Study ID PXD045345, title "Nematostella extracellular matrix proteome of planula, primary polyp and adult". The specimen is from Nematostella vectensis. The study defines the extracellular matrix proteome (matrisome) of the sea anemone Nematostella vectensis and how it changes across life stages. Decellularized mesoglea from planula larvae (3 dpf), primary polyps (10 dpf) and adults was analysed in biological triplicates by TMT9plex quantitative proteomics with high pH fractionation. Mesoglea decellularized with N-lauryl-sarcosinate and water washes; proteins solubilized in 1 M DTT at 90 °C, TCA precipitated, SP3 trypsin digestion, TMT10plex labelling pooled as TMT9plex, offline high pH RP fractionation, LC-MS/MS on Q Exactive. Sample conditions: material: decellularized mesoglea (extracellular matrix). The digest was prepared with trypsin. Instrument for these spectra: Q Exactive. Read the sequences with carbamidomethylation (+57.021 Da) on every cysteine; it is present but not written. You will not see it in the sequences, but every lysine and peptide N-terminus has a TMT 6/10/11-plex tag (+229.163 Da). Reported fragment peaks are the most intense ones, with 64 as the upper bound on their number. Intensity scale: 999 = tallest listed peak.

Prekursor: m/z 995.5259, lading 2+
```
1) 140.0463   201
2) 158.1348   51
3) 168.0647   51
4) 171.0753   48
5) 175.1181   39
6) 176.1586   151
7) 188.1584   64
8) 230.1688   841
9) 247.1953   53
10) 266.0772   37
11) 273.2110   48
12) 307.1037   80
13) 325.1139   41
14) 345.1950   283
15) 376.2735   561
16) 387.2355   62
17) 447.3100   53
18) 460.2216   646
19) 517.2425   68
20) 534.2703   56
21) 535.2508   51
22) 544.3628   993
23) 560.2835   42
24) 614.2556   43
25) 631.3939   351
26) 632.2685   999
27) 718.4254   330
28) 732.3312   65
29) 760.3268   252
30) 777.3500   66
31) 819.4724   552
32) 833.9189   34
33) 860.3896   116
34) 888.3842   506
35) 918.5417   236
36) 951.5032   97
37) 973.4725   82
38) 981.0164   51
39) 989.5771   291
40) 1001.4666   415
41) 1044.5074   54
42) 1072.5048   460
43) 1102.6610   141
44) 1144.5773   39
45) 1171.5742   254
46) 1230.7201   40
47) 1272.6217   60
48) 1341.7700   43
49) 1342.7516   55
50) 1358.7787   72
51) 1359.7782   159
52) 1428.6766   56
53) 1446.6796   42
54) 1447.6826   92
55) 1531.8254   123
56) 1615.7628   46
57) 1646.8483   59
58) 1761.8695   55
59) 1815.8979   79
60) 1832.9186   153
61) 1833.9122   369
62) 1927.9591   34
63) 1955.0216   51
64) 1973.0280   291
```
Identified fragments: 376.27 y1 +K; 447.31 y2 +A; 544.36 y3 +P; 631.39 y4 +S; 718.43 y5 +S; 819.47 y6 +T; 918.54 y7 +V; 989.58 y8 +A; 1102.66 y9 +L; 1230.72 y10 +Q; 1358.78 y11 +Q; 345.20 b1 +D; 460.22 b2 +D; 517.24 b3 +G; 632.27 b4 +D; 760.33 b5 +Q; 888.38 b6 +Q; 1001.47 b7 +L; 1072.50 b8 +A; 1171.57 b9 +V; 1272.62 b10 +T; 1446.68 b12 +SS; 614.26 b4-H2O; 1428.68 b12-H2O; 732.33 a5; 860.39 a6; 973.47 a7; 1044.51 a8; 230.17 cleaved tag
Likeliest peptide: DDGDQQLAVTSSPAK
Match confidence: almost certain
PTMs: only the fixed ones | Elemental formula: C78[13C]8H142N20[15N]2O31 | Precursor error: -2.4 ppm | Matched intensity: 75% | Bond coverage: 14 of 14 | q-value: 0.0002 | Source protein: C-Jun-amino-terminal kinase-interacting protein 4 (NEMVEDRAFT_v1g87399, A7RNC5) | Location: 991-1005 | Organism: Nematostella vectensis | Residues whose order the peaks leave open: none